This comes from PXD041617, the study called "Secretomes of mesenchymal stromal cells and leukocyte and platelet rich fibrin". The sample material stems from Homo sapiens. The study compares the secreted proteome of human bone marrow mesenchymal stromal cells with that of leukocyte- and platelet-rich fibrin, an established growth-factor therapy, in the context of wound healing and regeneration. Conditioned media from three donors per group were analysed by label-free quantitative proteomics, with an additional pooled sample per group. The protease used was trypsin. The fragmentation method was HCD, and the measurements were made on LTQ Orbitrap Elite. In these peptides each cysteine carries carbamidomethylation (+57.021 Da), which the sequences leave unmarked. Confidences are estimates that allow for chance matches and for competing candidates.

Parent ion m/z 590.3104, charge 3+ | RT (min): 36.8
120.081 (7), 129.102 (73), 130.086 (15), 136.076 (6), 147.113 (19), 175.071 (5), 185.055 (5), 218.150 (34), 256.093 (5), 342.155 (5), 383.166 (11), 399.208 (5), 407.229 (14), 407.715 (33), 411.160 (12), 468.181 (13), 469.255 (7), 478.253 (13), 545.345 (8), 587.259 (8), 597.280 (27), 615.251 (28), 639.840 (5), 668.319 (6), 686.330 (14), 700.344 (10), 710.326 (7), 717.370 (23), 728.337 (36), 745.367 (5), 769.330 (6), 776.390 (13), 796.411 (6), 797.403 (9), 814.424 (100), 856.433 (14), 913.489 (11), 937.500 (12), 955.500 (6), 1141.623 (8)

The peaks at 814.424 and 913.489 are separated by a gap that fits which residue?
The separation is 99.065, consistent with valine (V) at residue mass 99.068.

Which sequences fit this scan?
DSAHGFLKVPPRMDAK
Assignment confidence: 99%
Other contenders: none

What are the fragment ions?
814.424 (y7), 129.102 (y1-H2O), 728.337 (b7), 218.150 (y2), 407.715 (y7++), 615.251 (b6), 597.280 (internal PPRMD), 717.370 (y6), 147.113 (y1), 130.086 (y1-NH3), 856.433 (b8), 478.253 (b9++), 776.390 (b14++), 468.181 (b5), 411.160 (b4), 913.489 (y8), 383.166 (a4), 700.344 (y6-NH3), 797.403 (y7-NH3), 587.259 (a6), 710.326 (b7-H2O), 120.081 (imm(F)), 668.319 (internal PPRMDA), 955.500 (b9), 796.411 (y7-H2O), 175.071 (a2), 256.093 (b3-H2O), 185.055 (b2-H2O), 342.155 (internal HGF)

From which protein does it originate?
Serotransferrin (TF, P02787), residues 316 to 331.

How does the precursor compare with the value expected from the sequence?
theoretical_mz=590.3103; error=+0.2 ppm.